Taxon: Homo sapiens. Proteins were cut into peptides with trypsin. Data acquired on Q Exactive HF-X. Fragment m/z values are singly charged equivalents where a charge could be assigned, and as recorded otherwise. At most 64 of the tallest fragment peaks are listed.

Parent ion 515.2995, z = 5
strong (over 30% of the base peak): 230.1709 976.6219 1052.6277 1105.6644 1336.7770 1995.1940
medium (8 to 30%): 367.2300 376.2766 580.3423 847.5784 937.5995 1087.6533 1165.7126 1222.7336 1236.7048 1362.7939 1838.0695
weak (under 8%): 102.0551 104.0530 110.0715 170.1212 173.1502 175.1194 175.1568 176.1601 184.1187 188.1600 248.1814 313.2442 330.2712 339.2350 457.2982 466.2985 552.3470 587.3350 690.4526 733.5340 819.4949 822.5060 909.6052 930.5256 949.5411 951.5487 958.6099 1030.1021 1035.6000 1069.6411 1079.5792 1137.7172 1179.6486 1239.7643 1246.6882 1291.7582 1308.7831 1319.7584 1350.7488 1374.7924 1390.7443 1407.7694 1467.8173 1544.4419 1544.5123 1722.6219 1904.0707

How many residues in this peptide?
Number of residues: 14.

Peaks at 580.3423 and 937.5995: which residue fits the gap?
gap=357.2572; residue=lysine (K) with a TMT 6/10/11-plex tag; residue mass=357.2579

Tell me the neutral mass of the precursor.
Take the m/z, subtract 1.00728, multiply what remains by 5, and you get 2571.461 Da.

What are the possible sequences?
(tmt)-HVNK(tmt)DLGNMEENK(tmt)K(tmt)
ID confidence: firm

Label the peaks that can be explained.
102.0551 is imm. E | 104.0530 is imm. M | 110.0715 is imm. H | 184.1187 is b1++ | 230.1709 is cleaved tag | 339.2350 is a1+ | 367.2300 is b1+ | 376.2766 is y1+ | 466.2985 is b2+ | 552.3470 is a3+ | 580.3423 is b3+ | 587.3350 is int(NK(tmt)D) | 733.5340 is y2+ | 847.5784 is y3+ | 909.6052 is a4+ | 937.5995 is b4+ | 958.6099 is y4-H2O+ | 976.6219 is y4+ | 1035.6000 is b5-NH3+ | 1052.6277 is b5+ | 1087.6533 is y5-H2O+ | 1105.6644 is y5+ | 1137.7172 is a6+ | 1165.7126 is b6+ | 1222.7336 is b7+ | 1236.7048 is y6+ | 1308.7831 is a8+ | 1319.7584 is b8-NH3+ | 1336.7770 is b8+ | 1350.7488 is y7+ | 1390.7443 is y8-NH3+ | 1407.7694 is y8+ | 1467.8173 is b9+

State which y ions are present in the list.
y1, y2, y3, y4, y5, y6, y7 and y8.

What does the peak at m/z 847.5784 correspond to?
The ion y3+ gives the peak at m/z 847.5784; it corresponds to the last 3 residues (NKK), charge 1+.